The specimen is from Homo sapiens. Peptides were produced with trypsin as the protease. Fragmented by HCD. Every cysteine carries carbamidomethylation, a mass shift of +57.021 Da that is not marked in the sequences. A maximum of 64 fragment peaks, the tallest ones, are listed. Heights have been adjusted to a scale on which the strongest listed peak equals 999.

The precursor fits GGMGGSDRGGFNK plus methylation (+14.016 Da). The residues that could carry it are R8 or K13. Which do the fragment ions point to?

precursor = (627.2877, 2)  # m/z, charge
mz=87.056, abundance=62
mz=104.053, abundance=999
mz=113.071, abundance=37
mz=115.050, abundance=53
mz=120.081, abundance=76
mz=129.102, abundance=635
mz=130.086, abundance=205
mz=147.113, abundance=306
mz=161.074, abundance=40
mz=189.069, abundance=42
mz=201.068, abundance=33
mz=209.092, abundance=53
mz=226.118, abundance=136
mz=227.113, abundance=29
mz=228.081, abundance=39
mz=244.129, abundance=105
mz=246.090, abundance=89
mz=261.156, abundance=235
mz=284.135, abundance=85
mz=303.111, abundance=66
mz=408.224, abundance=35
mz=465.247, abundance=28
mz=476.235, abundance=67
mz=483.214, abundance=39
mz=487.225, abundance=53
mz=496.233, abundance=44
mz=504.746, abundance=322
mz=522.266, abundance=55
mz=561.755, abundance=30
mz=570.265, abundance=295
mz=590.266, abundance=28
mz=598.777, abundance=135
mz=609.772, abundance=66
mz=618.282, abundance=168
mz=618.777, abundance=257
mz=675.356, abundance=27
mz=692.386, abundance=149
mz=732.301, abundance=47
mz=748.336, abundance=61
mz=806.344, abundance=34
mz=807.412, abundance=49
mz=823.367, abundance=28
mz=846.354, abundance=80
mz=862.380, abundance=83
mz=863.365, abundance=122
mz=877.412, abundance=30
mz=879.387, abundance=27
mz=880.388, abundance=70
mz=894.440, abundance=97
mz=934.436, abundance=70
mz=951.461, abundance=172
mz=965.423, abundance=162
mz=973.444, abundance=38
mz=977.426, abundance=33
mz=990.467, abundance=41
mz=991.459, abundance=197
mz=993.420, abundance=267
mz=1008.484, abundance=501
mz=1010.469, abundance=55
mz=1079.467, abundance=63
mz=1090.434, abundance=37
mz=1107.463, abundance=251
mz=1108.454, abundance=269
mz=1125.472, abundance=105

Putting the modification on R8 matches y1 at 147.113, b11 at 993.420 and b12 at 1107.463; putting it on K13 does not. Modified at R8: GGMGGSDR(me)GGFNK.

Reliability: confident, 99%
Marked peaks:
ion	m/z
a2	87.06
M immonium	104.05
b2	115.05
F immonium	120.08
y1-H2O	129.10
y1-NH3	130.09
y1	147.11
internal GM-CO	161.07
internal GM	189.07
b3-H2O	228.08
y2-NH3	244.13
b3	246.09
y2	261.16
b4	303.11
y3	408.22
y4	465.25
y9 2+	476.24
y10-NH3 2+	496.23
y10 2+	504.75
y5	522.27
y11-NH3 2+	561.76
y11 2+	570.27
y12-NH3 2+	590.27
y12 2+	598.78
prec-H2O 2+	618.28
prec-NH3 2+	618.78
y6-NH3	675.36
y6	692.39
b8	732.30
y7	807.41
b10	846.35
y8-NH3	877.41
y8	894.44
y9-NH3	934.44
y9	951.46
a11	965.42
y10-H2O	990.47
y10-NH3	991.46
b11	993.42
y10	1008.48
a12	1079.47
b12-NH3	1090.43
b12	1107.46